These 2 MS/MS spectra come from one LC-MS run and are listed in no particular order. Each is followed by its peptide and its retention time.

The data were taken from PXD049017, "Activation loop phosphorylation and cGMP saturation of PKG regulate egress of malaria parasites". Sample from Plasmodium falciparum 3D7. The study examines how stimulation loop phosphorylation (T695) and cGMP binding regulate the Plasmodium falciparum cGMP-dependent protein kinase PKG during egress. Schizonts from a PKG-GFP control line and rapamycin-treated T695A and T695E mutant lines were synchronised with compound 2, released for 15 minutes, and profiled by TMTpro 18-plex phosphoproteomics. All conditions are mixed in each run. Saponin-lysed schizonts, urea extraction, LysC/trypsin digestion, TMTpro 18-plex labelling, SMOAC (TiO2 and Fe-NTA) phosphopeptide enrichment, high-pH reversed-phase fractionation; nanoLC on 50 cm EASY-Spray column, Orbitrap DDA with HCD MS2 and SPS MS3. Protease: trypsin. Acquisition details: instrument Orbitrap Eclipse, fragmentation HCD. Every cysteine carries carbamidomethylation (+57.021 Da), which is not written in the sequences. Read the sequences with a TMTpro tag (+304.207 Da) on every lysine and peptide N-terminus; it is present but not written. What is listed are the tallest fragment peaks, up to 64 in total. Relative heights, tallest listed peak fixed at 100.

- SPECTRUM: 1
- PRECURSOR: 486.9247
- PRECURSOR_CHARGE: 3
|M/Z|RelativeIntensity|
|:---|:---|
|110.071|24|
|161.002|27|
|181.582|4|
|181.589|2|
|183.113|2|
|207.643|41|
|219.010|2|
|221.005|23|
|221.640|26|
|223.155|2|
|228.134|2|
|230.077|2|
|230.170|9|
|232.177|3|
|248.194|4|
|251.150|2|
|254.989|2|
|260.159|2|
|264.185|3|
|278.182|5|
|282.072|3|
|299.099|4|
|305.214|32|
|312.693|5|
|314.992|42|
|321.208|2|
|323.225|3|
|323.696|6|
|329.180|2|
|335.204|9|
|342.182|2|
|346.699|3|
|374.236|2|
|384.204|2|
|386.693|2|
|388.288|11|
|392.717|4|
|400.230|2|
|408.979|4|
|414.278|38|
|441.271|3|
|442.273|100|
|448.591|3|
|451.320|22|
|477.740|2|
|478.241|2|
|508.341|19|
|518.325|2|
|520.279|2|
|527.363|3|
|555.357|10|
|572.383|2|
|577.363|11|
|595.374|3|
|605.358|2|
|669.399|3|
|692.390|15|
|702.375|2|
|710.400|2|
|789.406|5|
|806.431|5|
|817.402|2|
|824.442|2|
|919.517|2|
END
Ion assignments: 110.071: Imm-H; 221.640: b1(2+); 228.134: int. LN; 230.077: int. ND; 278.182: b2(2+); 305.214: cleaved tag; 335.204: b3(2+); 346.699: y4-H3PO4(2+); 384.204: b4-NH3(2+); 392.717: b4(2+); 414.278: a1; 442.273: b1; 451.320: y1; 508.341: y2; 527.363: a2; 555.357: b2; 577.363: y3-H3PO4; 669.399: b3; 692.390: y4-H3PO4; 806.431: y5-H3PO4; 919.517: y6-H3PO4
Sequences that fit:
- HLNDS[Phospho]GK (confidence 0.99)
RT: 31.4 min

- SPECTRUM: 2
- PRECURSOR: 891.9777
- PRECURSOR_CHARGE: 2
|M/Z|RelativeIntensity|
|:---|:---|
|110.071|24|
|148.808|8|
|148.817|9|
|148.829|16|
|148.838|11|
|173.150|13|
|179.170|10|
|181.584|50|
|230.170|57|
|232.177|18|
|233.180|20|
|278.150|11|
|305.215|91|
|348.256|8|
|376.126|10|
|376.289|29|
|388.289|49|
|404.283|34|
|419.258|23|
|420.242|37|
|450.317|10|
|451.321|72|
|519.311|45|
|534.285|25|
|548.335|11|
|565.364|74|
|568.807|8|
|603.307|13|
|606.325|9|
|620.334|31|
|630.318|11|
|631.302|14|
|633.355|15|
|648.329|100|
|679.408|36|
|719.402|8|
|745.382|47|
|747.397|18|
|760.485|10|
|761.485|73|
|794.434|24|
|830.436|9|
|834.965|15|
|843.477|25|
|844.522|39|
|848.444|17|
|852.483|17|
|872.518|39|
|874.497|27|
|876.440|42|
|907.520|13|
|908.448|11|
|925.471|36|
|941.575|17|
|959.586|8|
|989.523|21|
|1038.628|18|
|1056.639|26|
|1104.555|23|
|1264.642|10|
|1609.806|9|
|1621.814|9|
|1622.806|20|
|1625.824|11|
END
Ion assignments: 305.215: cleaved tag; 376.289: a1; 404.283: b1; 451.321: y1; 519.311: b2; 548.335: y2-NH3; 565.364: y2; 633.355: b3; 679.408: y3; 719.402: a4; 747.397: b4; 794.434: y4; 848.444: a5; 876.440: b5; 907.520: y5; 989.523: b6; 1104.555: b7; 1264.642: y8
Sequences that fit:
- VDNNEIDNNK (confidence 0.99)
RT: 43.6 min